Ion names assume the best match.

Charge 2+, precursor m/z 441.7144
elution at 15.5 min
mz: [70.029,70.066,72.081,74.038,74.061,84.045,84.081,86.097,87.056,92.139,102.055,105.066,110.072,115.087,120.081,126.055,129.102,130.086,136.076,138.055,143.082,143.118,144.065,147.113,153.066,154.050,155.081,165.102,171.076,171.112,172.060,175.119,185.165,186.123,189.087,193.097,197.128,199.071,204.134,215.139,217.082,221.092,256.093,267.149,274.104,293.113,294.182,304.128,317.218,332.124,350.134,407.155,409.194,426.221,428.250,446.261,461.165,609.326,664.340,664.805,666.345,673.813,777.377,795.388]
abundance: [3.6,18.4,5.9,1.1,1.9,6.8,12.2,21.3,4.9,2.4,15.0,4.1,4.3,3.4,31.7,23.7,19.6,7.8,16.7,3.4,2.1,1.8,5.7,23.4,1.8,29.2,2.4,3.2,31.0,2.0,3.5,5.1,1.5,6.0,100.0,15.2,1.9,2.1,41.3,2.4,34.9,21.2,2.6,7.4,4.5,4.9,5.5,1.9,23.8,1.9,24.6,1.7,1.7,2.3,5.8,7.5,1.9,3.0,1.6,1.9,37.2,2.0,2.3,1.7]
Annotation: 147.11 is y1 | 204.13 is y2 | 317.22 is y3 | 446.26 is y4 | 609.33 is y5 | 666.35 is y6 | 795.39 is y7 | 217.08 is b2 | 274.10 is b3 | 129.10 is y1-H2O | 130.09 is y1-NH3 | 186.12 is y2-H2O | 428.25 is y4-H2O | 777.38 is y7-H2O | 199.07 is b2-H2O | 256.09 is b3-H2O | 189.09 is a2 | 143.12 is internal IG-CO | 171.11 is internal IG | 193.10 is internal GY-CO | 221.09 is internal GY | 293.11 is internal YE | 350.13 is internal Q[Deamidated]GY | 84.05 is imm. E-H2O | 84.08 is imm. K-NH3 | 86.10 is imm. L/I | 102.06 is imm. E | 136.08 is imm. Y
Peptide call: SQ[Deamidated]GYEIGK, probability 99%
Modifications: deamidation on Q2
Formula: C38H59N9O15
Calculated monoisotopic mass: 881.4131 Da
Error: +1.3 ppm
Intensity explained: 67%
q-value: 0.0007
Protein: Phosphoglycerate kinase (pgk, F4LQV0)
Order not fixed by the main ion series: none

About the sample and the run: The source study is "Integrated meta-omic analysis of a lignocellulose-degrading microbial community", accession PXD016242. Conditions of this sample: organism: SEM1b microbial consortium (Ruminiclostridium thermocellum, Coprothermobacter proteolyticus, Methanothermobacter thermautotrophicus and others); material: cells from culture; medium: spruce cellulose medium; time: 23 h. Proteins were proteolysed with trypsin. How were the spectra acquired? On Q Exactive, using HCD.